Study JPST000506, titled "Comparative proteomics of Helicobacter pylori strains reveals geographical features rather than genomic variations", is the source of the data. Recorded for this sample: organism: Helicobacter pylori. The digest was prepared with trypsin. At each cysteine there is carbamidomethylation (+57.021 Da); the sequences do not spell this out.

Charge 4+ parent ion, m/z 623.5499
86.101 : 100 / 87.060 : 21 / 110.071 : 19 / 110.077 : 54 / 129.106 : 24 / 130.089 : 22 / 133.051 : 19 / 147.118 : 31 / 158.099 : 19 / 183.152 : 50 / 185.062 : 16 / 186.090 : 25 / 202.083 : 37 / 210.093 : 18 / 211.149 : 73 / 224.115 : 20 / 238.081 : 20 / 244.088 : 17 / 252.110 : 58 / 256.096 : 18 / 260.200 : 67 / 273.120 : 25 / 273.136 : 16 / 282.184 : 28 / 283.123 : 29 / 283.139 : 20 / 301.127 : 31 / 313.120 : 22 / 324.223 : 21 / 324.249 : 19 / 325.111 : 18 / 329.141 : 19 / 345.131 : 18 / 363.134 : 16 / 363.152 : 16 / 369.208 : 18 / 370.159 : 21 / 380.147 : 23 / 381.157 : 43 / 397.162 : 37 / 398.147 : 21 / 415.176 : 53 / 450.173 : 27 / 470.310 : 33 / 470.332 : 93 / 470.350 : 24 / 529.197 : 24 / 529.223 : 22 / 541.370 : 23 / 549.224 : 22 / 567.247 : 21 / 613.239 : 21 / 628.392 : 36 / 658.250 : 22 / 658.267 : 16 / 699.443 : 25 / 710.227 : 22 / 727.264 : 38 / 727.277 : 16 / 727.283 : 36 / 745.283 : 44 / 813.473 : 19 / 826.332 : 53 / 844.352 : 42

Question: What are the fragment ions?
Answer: 147.118 [y1 +K] | 260.200 [y2 +L] | 470.332 [y4 +PL] | 541.370 [y5 +A] | 628.392 [y6 +S] | 699.443 [y7 +A] | 813.473 [y8 +N] | 415.176 [b3 +NYH] | 529.223 [b4 +N] | 658.250 [b5 +E] | 745.283 [b6 +S] | 844.352 [b7 +V] | 130.089 [y1-NH3] | 397.162 [b3-H2O] | 398.147 [b3-NH3] | 256.096 [b4-H2O++] | 727.277 [b6-H2O] | 826.332 [b7-H2O] | 273.120 [internal SNA] | 282.184 [internal APL] | 324.223 [internal PLL] | 363.134 [internal CTT] | 369.208 [internal SAPL] | 110.071 [Imm-H]

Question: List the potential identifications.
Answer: NYHNESVISNASCTTNASAPLLK
Conf.: 0.99